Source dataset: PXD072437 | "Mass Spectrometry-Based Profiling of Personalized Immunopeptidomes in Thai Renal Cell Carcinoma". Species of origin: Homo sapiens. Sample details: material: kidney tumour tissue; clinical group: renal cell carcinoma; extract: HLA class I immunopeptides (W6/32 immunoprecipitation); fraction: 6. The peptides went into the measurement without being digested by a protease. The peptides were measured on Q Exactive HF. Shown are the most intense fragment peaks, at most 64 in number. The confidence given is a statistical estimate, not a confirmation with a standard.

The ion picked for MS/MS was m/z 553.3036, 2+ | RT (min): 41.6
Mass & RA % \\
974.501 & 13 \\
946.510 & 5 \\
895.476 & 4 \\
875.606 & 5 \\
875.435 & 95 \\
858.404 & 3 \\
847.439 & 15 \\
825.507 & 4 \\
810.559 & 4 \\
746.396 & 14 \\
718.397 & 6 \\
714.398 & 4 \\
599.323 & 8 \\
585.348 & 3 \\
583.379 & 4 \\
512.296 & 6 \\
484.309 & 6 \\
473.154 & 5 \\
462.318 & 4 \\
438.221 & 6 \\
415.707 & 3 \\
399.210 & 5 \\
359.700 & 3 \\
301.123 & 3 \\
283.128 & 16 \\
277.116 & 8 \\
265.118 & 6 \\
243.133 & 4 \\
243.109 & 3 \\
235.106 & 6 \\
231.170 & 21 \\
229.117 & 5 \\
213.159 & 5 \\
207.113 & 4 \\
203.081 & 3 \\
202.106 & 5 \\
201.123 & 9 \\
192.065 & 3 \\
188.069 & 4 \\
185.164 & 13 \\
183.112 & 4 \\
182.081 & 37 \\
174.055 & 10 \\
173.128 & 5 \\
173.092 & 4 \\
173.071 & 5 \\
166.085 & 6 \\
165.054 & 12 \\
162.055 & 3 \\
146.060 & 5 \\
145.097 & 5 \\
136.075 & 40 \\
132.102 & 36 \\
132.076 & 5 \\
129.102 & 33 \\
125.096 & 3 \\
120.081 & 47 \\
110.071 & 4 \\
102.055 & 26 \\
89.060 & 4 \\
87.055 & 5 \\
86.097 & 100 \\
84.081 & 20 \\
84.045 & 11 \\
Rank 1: NQRISFEVL 99%
Mods: none | Explained intensity: 61% | Source protein: 2'-5'-oligoadenylate synthase 2 (OAS2, P29728) | Location: 135-143 | Taxon: Homo sapiens | Precursor neutral mass: 1104.593 Da
Peak assignments: imm(E-18) (84.045); imm(L/I) (86.097); a1 (87.055); imm(E) (102.055); imm(F) (120.081); y1 (132.102); internal IS-28 (173.128); internal IS-18 (183.112); internal IS (201.123); internal SF-28 (207.113); y2-18 (213.159); internal EV (229.117); y2 (231.170); internal SF (235.106); b2 (243.109); internal FE (277.116); b3 (399.210); b7^2 (438.221); b4 (512.296); b5 (599.323); a6 (718.397); b6 (746.396); a7 (847.439); b7-17 (858.404); b7 (875.435); a8 (946.510); b8 (974.501)